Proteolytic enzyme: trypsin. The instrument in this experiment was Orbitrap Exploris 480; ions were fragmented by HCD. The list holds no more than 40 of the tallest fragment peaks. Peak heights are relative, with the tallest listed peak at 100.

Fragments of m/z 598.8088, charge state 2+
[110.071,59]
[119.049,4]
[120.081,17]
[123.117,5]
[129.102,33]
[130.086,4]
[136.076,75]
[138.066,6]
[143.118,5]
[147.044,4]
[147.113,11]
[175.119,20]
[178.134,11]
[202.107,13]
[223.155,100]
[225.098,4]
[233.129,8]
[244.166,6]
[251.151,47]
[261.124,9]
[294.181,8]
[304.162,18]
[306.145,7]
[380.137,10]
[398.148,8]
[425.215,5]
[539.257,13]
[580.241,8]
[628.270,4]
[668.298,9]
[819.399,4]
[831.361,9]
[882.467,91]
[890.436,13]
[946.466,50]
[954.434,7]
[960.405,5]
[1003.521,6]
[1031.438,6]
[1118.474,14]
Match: HIPLGM[Oxidation]LDER
Confidence: 0.90
Next best: nothing close
PTMs: oxidation on M6 | Formula: C51H85N15O16S | Bond coverage: 4 of 9 | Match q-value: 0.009 | Neutral mass: 1195.603 Da
Fragment ions:
  223.155 a2
  882.467 y8-CH4SO
  110.071 Imm-H
  946.466 y8
  251.151 b2
  175.119 y1
  304.162 y2
  425.215 y7++
Another precursor seems to contribute: YPYLHSAEYENSYR/3 at m/z 597.94, with b2 261.124, y4 539.257, y5 668.298, y6 831.361, y7 960.405, y8 1031.438, y9 1118.474